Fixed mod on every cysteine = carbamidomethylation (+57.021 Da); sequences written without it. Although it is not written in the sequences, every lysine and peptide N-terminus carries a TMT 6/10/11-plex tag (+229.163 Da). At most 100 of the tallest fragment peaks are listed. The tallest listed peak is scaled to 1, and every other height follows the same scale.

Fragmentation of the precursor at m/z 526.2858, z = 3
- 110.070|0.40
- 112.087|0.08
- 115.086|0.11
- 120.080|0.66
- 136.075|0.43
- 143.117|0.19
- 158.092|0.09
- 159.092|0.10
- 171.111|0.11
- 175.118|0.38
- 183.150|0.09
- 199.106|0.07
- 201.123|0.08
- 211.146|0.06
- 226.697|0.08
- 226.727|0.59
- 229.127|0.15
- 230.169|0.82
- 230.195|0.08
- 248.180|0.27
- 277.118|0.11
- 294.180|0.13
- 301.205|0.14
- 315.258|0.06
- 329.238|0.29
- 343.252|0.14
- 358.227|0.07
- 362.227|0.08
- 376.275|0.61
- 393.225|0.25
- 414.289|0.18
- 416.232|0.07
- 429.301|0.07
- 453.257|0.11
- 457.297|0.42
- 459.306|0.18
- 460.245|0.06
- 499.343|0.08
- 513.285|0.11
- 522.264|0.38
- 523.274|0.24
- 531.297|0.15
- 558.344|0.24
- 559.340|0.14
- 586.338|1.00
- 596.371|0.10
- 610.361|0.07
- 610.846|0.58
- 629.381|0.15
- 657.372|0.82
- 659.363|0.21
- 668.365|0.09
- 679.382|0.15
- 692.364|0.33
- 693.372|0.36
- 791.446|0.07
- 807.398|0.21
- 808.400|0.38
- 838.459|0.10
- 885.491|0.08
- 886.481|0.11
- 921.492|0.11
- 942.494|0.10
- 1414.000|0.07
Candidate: VQEAIDGIEFAR
Confidence: tentative
Competing matches: VQEALDGIEFAR, tentative
Neutral mass: 1575.836 Da
Explained peaks (first sequence):
112.087: imm. R-17
120.080: imm. F
158.092: y1-17
175.118: y1
229.127: y2-17
230.169: intact tag
329.238: b1
393.225: y3
429.301: a2
457.297: b2
522.264: y4
523.274: y4 isotope
558.344: a3
559.340: a3 isotope
586.338: b3
629.381: a4
657.372: b4
692.364: y6
807.398: y7
885.491: b6
942.494: b7

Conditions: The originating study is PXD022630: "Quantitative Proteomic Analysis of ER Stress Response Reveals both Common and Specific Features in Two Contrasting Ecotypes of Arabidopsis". The biological material was derived from Arabidopsis thaliana. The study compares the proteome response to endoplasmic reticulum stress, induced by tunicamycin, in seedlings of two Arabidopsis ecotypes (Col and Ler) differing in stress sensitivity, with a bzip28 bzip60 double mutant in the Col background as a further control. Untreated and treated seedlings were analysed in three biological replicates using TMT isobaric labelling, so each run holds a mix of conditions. Recorded for this sample: material: whole seedlings. Enzyme: trypsin. Which instrument and fragmentation? Q Exactive and HCD.